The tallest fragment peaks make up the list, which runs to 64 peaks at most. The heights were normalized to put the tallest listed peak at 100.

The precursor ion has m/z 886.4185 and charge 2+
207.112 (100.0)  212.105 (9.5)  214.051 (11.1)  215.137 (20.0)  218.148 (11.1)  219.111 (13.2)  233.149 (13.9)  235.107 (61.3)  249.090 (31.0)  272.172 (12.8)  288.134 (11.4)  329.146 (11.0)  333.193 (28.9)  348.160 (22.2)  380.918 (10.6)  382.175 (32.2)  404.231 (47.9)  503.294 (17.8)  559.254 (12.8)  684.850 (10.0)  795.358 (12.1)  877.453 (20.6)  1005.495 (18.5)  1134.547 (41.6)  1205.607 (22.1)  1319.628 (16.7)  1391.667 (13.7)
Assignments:
- 207.112: a(2)
- 219.111: int. FA
- 235.107: b(2)
- 288.134: int. TW
- 329.146: int. AEQ
- 333.193: y(2)
- 382.175: b(3)
- 404.231: y(3)
- 503.294: y(4)
- 877.453: y(7)
- 1005.495: y(8)
- 1134.547: y(9)
- 1205.607: y(10)
- 1319.628: y(11)
Hits:
- SFFANAEQSTWVAWK, probability 90%
PTMs: none | Molecular formula: C84H114N20O23 | Calculated monoisotopic mass: 1770.8366 Da | Precursor mass error: -8.0 ppm | Matched intensity: 70% | Measured neutral mass: 1770.822 Da | Residues whose order the peaks leave open: S1-F2, S9-W11, W14-K15

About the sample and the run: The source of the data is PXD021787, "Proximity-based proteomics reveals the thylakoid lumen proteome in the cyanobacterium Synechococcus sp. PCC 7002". Organisms in this study: Synechococcus sp. and Picosynechococcus sp. PCC 7002. Sample details: strain: PCC 7002; material: cells; medium: A+ medium, 37 °C, continuous light; treatment: biotin-phenol 2.5 mM 30 min then H2O2 10 mM 1 min (APEX2 labelling); extract: streptavidin enrichment of biotinylated proteins, on-bead trypsin digest. enzyme=trypsin. These spectra were measured on Q Exactive HF-X. Charge deconvolution was applied to those fragments whose charge was readable.